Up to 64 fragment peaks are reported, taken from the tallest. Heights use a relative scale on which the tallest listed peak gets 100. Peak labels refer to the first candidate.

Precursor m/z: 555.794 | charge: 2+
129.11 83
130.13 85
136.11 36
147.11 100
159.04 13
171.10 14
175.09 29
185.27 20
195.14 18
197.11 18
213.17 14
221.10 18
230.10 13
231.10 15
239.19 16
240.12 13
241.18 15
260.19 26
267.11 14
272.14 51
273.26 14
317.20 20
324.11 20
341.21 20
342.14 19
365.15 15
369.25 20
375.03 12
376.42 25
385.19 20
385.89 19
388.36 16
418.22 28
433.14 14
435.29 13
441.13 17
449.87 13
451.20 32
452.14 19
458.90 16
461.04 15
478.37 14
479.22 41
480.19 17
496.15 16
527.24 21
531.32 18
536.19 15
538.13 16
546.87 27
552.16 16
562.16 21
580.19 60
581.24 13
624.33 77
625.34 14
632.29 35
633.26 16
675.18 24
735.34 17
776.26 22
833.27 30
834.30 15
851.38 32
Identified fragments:
ion	m/z
y1-H2O+	129.11
y1-NH3+	130.13
y1+	147.11
b2-H2O+	195.14
b2+	213.17
y2+	260.19
y3+	317.20
b3-H2O+	324.11
b3+	342.14
y7++	385.19
y4+	418.22
y8++	449.87
a4+	451.20
b4+	479.22
b4+ isotope	480.19
y5+	531.32
p-H2O++	546.87
b5+	580.19
b5+ isotope	581.24
y6+	632.29
y6+ isotope	633.26
b8+	851.38
Suggested sequence: (-nh3)-QTEHTLTGLK (99%)
Mods: ammonia loss on the N-terminus
Formula: C48H79N13O17
Intensity explained: 47%
Bonds covered: 8 of 9
Organism: Mus musculus

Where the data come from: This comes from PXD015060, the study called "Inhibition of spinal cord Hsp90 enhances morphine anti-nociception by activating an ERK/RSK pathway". Organism of origin: Mus musculus. Conditions of this sample: material: spinal cord lysate; extract: SDS-PAGE gel slice, in-gel trypsin digest. The data come from Orbitrap Fusion Lumos. Fragment tolerance: 0.5 m/z.